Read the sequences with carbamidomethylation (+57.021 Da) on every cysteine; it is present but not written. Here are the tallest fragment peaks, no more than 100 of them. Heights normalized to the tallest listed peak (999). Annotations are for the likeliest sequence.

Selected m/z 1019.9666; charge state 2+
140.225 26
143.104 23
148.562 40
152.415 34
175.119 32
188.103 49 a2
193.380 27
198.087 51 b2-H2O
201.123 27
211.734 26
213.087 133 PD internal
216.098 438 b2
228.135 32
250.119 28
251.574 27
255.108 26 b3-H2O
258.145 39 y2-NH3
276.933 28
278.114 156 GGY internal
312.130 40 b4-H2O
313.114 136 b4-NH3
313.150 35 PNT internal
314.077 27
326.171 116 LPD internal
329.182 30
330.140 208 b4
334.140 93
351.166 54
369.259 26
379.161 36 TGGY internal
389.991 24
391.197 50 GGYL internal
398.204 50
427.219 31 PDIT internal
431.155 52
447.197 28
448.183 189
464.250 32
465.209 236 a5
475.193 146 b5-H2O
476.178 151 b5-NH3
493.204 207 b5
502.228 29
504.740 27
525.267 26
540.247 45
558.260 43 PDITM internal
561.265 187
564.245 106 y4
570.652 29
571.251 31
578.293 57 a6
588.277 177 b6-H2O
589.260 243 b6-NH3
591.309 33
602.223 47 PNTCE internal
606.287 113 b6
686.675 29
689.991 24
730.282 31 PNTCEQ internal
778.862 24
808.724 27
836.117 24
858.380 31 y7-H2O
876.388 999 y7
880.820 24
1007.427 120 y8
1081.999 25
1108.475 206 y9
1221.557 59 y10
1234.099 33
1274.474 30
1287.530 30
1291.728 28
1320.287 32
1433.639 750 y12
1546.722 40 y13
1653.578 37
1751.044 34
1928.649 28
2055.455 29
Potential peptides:
1. NTGGYLPDITMPNTCEQK	secure, 99%
Elemental formula: C85H135N23O31S2
Calculated mass: 2037.9136 Da
Precursor error: +2.5 ppm
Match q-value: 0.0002
Measured neutral mass: 2037.919 Da
Stretches of unproven order: N1-T2, P7-D8, P12-T14, C15-K18

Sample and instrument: Enzyme used for proteolysis: trypsin. MS/MS acquired on Q Exactive.